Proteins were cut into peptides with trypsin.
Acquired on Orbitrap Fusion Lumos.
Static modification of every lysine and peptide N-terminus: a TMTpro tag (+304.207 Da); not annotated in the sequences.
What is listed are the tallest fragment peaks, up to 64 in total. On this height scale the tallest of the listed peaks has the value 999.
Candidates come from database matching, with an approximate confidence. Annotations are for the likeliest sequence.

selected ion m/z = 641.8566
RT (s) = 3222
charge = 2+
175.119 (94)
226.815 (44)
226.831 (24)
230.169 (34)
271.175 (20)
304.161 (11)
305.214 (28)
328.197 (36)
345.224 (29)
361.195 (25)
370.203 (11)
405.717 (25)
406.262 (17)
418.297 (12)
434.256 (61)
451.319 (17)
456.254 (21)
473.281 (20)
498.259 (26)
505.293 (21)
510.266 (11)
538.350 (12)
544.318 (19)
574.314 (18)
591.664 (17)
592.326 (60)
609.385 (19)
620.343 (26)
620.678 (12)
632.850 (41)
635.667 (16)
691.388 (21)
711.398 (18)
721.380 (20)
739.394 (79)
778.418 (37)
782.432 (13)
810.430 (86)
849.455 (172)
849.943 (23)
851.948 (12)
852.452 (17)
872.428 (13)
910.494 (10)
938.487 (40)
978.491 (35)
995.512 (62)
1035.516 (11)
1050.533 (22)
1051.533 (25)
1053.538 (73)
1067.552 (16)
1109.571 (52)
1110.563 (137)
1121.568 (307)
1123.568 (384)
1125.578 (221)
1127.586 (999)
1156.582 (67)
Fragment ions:
175.119	y1
345.224	y3
473.281	y4
544.318	y5
691.388	y6
778.418	y7
849.455	y8
434.256	b1
505.293	b2
592.326	b3
739.394	b4
810.430	b5
938.487	b6
995.512	b7
271.175	y2-NH3
328.197	y3-NH3
456.254	y4-NH3
574.314	b3-H2O
721.380	b4-H2O
978.491	b7-NH3
406.262	a1
711.398	a4
782.432	a5
910.494	a6
632.850	parent-H2O^2+
305.214	tag ion
Match: EASFAQGLR (confident)
Modified residues: only the fixed ones
Formula: C50[13C]7H92N14[15N]2O17
Calculated mass: 1281.7002 Da
Precursor error: -1.2 ppm
Share of listed intensity explained: 28%
Backbone bonds with an ion: 8 of 8
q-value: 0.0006
Precursor neutral mass: 1281.699 Da
Stretches of unproven order: none